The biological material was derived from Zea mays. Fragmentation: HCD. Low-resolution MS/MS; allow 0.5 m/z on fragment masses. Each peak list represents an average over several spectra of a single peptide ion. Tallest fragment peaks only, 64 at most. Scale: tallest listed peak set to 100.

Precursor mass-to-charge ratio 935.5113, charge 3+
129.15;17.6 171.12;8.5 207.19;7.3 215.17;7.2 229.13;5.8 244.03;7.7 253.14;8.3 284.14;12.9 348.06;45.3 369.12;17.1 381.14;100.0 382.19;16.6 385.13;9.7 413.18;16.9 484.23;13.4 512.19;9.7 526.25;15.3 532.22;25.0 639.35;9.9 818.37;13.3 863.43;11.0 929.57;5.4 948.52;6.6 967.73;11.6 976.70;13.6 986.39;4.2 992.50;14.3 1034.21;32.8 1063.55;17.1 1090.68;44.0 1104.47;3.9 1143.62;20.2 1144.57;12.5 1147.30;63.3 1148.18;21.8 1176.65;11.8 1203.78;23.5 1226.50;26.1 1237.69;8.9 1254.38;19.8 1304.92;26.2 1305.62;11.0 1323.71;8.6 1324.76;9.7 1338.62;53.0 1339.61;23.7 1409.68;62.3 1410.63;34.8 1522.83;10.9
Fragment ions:
381.14: y3
1147.30: y20^2
1090.68: y19^2
1034.21: y18^2
1304.92: y23^2
532.22: y9^2
1203.78: y21^2 or b22-H2O^2
1254.38: y22^2
129.15: y1-H2O
1063.55: y9
382.19: y3 isotope
992.50: y8
976.70: y17^2
484.23: a5
284.14: y2
1176.65: y10
967.73: y17-H2O^2
1305.62: y11-H2O
863.43: y7
512.19: b5
1323.71: y11
929.57: p-H2O^3
Matches:
#1 VPTTILIDQGEADKFLAEQQLLPHK, 99%
Modified residues: none; Bonds covered: 13 of 24